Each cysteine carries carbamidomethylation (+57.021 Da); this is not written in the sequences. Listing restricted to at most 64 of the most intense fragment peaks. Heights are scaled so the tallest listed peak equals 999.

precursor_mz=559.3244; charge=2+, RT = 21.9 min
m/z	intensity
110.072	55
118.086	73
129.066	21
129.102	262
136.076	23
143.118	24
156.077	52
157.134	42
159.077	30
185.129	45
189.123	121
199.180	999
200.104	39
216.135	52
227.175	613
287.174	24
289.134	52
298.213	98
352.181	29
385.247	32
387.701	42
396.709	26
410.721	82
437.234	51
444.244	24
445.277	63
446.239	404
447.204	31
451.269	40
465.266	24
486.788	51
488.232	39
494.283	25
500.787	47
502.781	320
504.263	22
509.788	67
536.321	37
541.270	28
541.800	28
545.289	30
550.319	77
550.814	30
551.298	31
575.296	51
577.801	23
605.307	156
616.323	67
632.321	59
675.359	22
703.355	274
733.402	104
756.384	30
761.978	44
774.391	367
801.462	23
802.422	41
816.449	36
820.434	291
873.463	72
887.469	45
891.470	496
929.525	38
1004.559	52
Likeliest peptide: LLASKCKGAAV (0.99)
Chemical formula: C48H88N14O14S
Error: +1.5 ppm
Matched intensity: 70%
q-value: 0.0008
Neutral mass: 1116.634 Da
Peptide ends: one end was not made by the enzyme
Residues whose order the peaks leave open: G8-A9
Explained peaks: 118.086 y1; 189.123 y2; 445.277 y5; 605.307 y6; 733.402 y7; 820.434 y8; 410.721 y8^2; 891.470 y9; 446.239 y9^2; 1004.559 y10; 502.781 y10^2; 227.175 b2; 298.213 b3; 385.247 b4; 801.462 b7; 929.525 b9; 465.266 b9^2; 500.787 b10^2; 802.422 y8-18; 873.463 y9-18; 437.234 y9-18^2; 199.180 a2; 550.319 parent-18^2; 550.814 parent-17^2; 129.066 int. GA; 157.134 int. LA-28; 159.077 int. AS; 185.129 int. LA; 200.104 int. GAA; 216.135 int. SK; 289.134 int. KC; 447.204 int. ASKC; 504.263 int. SKCK

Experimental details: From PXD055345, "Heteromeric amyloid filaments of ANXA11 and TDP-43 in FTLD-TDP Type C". Sampled organism(s): Homo sapiens. Experimental condition: material: prefrontal cortex, sarkosyl-insoluble filament extract; clinical group: FTLD-TDP type C; extract: sarkosyl-insoluble, chymotrypsin digest; fraction: 4. The proteins were cleaved with chymotrypsin. Instrument: Q Exactive Plus, HCD.